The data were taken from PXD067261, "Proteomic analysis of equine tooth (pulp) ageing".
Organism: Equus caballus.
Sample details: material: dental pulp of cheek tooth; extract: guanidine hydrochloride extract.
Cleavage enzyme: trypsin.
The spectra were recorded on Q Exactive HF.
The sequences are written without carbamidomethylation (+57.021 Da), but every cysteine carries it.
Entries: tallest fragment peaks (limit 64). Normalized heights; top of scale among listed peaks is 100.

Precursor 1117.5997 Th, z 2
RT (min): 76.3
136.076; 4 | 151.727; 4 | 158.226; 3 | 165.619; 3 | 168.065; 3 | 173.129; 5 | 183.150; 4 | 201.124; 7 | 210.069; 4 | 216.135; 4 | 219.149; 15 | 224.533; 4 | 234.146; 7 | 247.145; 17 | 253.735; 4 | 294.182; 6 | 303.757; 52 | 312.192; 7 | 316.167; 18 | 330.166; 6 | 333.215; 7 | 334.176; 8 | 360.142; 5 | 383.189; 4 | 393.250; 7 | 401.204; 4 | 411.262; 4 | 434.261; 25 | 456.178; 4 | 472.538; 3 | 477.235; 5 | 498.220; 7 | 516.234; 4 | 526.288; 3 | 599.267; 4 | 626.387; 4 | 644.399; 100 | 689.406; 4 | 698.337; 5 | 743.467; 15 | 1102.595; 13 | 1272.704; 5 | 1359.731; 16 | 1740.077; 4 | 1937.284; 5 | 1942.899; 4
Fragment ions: {"y2 +SK": 234.146, "y3 +V": 333.215, "y4 +T": 434.261, "y6 +PL": 644.399, "y7 +V": 743.467, "y10 +TEE": 1102.595, "y12 +GI": 1272.704, "y13 +S": 1359.731, "b2 +VF": 247.145, "b3 +S": 334.176, "y2-H2O": 216.135, "y6-H2O": 626.387, "b3-H2O": 316.167, "a2": 219.149, "int SL-CO": 173.129, "int SL": 201.124, "int PLT-H2O": 294.182, "int PLT": 312.192, "int SLE": 330.166, "int TEE": 360.142, "int SLEA": 401.204, "int VPLT": 411.262, "int FSLE": 477.235}
Best hit: VFSLEADLSGITEEVPLTVSK (99%)
Molecular formula: C100H164N22O35
Monoisotopic mass: 2233.1729 Da
Precursor error: +5.3 ppm
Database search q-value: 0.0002
Measured neutral mass: 2233.185 Da